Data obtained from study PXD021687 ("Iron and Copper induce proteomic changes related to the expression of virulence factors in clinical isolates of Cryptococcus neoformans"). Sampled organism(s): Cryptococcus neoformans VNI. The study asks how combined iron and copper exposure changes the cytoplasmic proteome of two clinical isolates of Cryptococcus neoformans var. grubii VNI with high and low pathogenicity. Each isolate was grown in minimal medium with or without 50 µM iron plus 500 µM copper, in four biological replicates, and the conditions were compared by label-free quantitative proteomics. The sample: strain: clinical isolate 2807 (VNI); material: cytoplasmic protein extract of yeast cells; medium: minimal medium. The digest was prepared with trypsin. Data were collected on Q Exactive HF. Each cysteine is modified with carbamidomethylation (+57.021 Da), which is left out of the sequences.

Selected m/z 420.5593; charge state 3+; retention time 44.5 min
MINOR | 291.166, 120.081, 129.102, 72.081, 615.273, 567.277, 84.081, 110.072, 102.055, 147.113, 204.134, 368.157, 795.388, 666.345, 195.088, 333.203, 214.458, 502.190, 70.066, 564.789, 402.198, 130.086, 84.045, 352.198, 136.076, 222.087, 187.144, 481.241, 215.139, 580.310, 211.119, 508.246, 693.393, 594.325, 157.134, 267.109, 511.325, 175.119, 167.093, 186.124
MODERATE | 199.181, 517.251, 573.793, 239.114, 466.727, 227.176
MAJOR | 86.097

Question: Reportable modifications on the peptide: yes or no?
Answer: No modification to report.

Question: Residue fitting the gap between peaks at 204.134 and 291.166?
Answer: The two peaks differ by 87.032; this matches serine (S), residue mass 87.032.

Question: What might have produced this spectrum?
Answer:
1. LLTHEVFESGK [0.99]

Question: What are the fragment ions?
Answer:
Imm-V	72.081
Imm-E-H2O	84.045
Imm-K-NH3	84.081
Imm-L/I	86.097
Imm-E	102.055
Imm-H	110.072
Imm-F	120.081
y1-H2O	129.102
y1-NH3	130.086
y1	147.113
y2-H2O	186.124
LT-CO internal	187.144
a2	199.181
y2	204.134
TH-CO internal	211.119
LT internal	215.139
b2	227.176
TH internal	239.114
HE internal	267.109
y3	291.166
LTH internal	352.198
THE internal	368.157
y4-H2O	402.198
y8(2+)	466.727
LTHE internal	481.241
y9-H2O(2+)	508.246
y9(2+)	517.251
y10-H2O(2+)	564.789
y5	567.277
y10(2+)	573.793
b5	594.325
y6	666.345
b6	693.393
y7	795.388

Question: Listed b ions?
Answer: b2, b5 and b6.